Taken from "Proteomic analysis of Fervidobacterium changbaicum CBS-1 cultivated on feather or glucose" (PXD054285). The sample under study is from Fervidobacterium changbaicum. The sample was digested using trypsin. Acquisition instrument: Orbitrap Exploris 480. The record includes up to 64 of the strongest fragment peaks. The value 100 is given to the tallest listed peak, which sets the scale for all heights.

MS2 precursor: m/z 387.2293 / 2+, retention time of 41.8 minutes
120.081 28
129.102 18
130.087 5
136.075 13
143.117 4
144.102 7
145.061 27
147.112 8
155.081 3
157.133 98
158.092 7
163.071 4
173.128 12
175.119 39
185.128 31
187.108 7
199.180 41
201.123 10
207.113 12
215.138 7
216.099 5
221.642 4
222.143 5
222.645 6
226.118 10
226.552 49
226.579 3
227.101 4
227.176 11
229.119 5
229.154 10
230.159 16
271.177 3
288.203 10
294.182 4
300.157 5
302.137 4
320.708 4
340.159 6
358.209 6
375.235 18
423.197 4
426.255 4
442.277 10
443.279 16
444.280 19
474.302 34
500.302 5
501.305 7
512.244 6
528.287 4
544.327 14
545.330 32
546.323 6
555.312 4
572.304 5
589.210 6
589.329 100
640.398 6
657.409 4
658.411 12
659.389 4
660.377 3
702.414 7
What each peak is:
175.119	y1 +R
288.203	y2 +I
375.235	y3 +S
474.302	y4 +V
589.329	y5 +D
702.414	y6 +L
185.128	b2 +AL
300.157	b3 +D
158.092	y1-NH3
271.177	y2-NH3
358.209	y3-NH3
572.304	y5-NH3
157.133	a2
173.128	int SI-CO
187.108	int VS
201.123	int SI
229.119	int LD
302.137	int DVS
Match: ALDVSIR, 99%
PTMs: none
Molecular formula: C33H60N10O11
Calculated mass: 772.4443 Da
Backbone bonds with an ion: 6 of 6
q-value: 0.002
Precursor neutral mass: 772.444 Da
Order not shown by the fragments: none